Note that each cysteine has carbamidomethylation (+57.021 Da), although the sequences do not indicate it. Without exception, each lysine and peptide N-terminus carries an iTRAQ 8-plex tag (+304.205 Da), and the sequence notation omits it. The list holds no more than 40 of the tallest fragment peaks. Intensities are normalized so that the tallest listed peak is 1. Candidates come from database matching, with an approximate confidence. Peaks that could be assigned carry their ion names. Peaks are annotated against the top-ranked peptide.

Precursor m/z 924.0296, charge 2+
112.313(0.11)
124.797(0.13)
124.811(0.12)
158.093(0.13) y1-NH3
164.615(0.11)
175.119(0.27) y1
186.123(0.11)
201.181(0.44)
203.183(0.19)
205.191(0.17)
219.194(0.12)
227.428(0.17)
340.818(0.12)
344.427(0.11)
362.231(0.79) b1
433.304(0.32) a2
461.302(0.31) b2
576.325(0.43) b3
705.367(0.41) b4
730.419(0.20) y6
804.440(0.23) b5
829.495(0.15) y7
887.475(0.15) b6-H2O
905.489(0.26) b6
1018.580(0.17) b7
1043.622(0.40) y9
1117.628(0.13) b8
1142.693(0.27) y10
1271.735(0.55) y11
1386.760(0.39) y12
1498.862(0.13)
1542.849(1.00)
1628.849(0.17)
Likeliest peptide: GVDEVTIVNILTNR (confidence 99%)
Mods: only the fixed ones; Calculated mass: 1846.0467 Da; Share of listed intensity explained: 63%; Bonds covered: 9 of 13; Measured neutral mass: 1846.045 Da; Residues the ladder does not order: N9-N13

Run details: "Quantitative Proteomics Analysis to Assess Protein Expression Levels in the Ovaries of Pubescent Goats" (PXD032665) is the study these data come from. Species of origin: Capra hircus. Sample details: strain: Anhui white goat; material: ovary; itraq mix: prepubertal and pubertal ovaries. The digesting enzyme was trypsin. Spectra were acquired on Q Exactive HF.